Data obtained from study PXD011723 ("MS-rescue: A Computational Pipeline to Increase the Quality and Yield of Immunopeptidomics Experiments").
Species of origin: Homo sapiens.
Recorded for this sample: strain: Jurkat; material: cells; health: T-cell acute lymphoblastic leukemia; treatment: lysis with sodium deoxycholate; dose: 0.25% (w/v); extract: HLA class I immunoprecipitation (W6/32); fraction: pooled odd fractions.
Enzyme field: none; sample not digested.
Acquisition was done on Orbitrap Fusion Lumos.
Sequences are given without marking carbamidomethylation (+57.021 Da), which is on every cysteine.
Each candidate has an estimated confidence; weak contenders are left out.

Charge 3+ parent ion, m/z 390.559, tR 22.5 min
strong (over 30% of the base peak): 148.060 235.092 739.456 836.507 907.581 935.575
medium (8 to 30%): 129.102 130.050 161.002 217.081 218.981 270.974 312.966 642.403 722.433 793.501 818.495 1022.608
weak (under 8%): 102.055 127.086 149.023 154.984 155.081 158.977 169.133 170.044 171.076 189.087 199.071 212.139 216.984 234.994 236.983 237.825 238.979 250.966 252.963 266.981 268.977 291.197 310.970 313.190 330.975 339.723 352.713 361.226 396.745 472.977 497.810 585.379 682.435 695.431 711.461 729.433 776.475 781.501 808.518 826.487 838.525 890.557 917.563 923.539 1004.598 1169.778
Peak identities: 739.46 b_7, 836.51 b_8, 935.58 b_9, 907.58 a_9, 235.09 y_2, 148.06 y_1, 642.40 b_6, 217.08 y_2-18, 818.50 b_8-18, 130.05 y_1-18, 722.43 b_7-17, 1022.61 b_10, 1004.60 b_10-18, 361.23 b_7-18^2, 808.52 a_8, 102.06 Imm-E, 155.08 GP internal, 711.46 a_7, 127.09 GP-28 internal, 917.56 b_9-18, 585.38 b_5, 313.19 b_6-17^2
Peptide call: KRKATGPPVSE
Reliability: 0.99
Formula: C50H88N16O16; Theoretical neutral mass: 1168.6564 Da; Matched intensity: 69%; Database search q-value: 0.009; Protein's organism: Homo sapiens; Observed mass: 1168.655 Da; Order not shown by the fragments: K1-T5